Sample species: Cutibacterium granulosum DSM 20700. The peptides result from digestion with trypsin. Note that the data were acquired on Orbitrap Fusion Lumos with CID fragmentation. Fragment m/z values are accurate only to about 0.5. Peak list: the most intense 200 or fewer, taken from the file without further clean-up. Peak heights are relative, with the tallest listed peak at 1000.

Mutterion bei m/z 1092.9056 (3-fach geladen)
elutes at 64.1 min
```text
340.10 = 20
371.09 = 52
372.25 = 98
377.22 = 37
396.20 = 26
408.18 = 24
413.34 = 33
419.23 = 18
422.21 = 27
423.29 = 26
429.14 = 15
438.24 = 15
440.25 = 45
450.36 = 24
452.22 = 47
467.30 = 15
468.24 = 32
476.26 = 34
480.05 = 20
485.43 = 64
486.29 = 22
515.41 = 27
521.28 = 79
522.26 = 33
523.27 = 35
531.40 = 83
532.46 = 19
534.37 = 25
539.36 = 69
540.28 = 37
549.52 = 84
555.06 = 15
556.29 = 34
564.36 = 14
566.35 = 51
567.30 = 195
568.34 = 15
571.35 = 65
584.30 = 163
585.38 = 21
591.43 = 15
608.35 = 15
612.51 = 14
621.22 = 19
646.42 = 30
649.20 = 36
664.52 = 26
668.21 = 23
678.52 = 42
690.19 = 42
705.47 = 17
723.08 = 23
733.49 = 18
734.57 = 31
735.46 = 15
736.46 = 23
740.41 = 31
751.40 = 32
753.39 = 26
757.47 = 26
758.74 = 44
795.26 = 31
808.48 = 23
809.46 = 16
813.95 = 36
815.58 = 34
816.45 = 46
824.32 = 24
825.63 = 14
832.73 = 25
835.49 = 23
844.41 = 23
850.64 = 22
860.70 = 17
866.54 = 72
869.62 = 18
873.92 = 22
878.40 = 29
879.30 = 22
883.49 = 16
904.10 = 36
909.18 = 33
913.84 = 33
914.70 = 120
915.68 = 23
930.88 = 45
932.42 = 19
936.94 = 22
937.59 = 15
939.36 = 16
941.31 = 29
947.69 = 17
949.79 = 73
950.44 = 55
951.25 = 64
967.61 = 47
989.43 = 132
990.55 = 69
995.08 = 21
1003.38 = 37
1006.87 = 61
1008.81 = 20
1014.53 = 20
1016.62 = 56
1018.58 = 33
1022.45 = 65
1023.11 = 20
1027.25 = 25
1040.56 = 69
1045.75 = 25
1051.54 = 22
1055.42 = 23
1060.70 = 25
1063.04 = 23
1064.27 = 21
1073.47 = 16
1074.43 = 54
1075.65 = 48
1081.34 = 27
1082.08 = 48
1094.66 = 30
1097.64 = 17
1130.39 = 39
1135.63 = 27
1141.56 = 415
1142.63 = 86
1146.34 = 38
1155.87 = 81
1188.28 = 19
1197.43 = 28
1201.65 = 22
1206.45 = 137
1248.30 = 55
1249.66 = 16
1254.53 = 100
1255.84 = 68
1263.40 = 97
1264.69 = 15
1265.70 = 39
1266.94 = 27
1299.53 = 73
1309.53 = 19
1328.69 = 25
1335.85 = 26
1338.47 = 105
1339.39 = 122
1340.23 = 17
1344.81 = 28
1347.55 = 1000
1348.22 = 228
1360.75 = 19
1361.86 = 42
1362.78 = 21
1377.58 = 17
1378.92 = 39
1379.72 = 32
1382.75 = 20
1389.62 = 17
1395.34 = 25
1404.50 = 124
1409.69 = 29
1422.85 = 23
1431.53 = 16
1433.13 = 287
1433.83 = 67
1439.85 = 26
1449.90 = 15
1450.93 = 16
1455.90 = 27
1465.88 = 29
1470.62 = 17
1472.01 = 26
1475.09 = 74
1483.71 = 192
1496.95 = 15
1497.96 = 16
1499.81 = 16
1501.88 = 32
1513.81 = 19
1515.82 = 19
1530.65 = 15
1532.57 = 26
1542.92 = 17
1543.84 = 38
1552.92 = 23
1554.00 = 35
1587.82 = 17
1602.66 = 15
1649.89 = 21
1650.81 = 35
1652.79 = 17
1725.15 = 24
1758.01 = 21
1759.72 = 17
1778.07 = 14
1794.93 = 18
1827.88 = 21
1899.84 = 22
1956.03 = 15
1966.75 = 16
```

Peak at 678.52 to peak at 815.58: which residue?
gap=137.06; residue=histidine (H); residue mass=137.06

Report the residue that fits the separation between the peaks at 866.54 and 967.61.
A residue mass of 101.05, that of threonine (T), matches the observed gap of 101.07.

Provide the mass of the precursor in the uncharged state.
(m/z − 1.00728) × 3 = 3275.695 Da.

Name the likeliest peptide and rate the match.
VLVTGNPANTNALIAATNATDIPNDHFAALTR (prob. 0.99)

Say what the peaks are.
531.40: y5, 678.52: y6, 815.58: y7, 1141.56: y10, 1254.53: y11, 1827.88: y17, 914.70: y17 2+, 1155.87: y22 2+, 1206.45: y23 2+, 1263.40: y24 2+, 1347.55: y26 2+, 1404.50: y27 2+, 1433.13: y28 2+, 1483.71: y29 2+, 989.43: y29 3+, 413.34: b4, 584.30: b6, 866.54: b9, 967.61: b10, 1265.70: b13, 372.25: y3-NH3, 567.30: b6-NH3, 1338.47: y26-H2O 2+ or y26-NH3 2+, 532.46: y5 isotope, 568.34: b6-NH3 isotope, 585.38: b6 isotope, 1142.63: y10 isotope

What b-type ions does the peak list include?
b4, b6, b9, b10 and b13.

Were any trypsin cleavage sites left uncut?
Count: 0.